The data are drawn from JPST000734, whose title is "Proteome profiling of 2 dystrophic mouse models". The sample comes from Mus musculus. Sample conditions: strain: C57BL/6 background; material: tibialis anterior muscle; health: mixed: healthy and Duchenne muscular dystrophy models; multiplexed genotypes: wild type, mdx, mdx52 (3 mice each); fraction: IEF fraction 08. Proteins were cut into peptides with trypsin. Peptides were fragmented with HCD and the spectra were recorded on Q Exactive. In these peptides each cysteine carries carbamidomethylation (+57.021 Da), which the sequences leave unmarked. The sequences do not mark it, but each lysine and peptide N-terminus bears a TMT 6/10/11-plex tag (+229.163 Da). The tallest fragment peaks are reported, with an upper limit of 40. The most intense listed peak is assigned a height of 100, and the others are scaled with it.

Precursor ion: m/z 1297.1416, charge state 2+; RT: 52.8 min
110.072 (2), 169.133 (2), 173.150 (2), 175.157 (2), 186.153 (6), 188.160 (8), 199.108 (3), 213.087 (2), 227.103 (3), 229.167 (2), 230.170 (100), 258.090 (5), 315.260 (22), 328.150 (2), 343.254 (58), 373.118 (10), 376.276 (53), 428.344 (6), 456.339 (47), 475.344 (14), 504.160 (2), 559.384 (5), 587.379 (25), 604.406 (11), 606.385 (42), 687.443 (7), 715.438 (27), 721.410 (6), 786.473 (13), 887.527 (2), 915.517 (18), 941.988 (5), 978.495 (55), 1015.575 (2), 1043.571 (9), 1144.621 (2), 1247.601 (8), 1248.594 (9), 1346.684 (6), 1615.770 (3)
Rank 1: LLMQAEQTSDGPDPCDMVK (99%)
Modifications: only the fixed ones
Calculated mass: 2592.2639 Da
Precursor error: +1.8 ppm
Protein match: Voltage-dependent calcium channel subunit alpha-2/delta-1 (Cacna2d1, O08532)
Taxon: Mus musculus
Order not fixed by the main ion series: S9-D10, G11-D13, P14-C15
Peaks accounted for:
376.276 → y1
475.344 → y2
606.385 → y3
721.410 → y4
978.495 → y6
1247.601 → y9
343.254 → b1
456.339 → b2
587.379 → b3
715.438 → b4
786.473 → b5
915.517 → b6
1043.571 → b7
1144.621 → b8
1346.684 → b10
1615.770 → b13
315.260 → a1
428.344 → a2
559.384 → a3
687.443 → a4
887.527 → a6
1015.575 → a7
213.087 → int PD
258.090 → int PC
373.118 → int DPC
504.160 → int PCDM
230.170 → tag ion
1248.594 → y9 isotope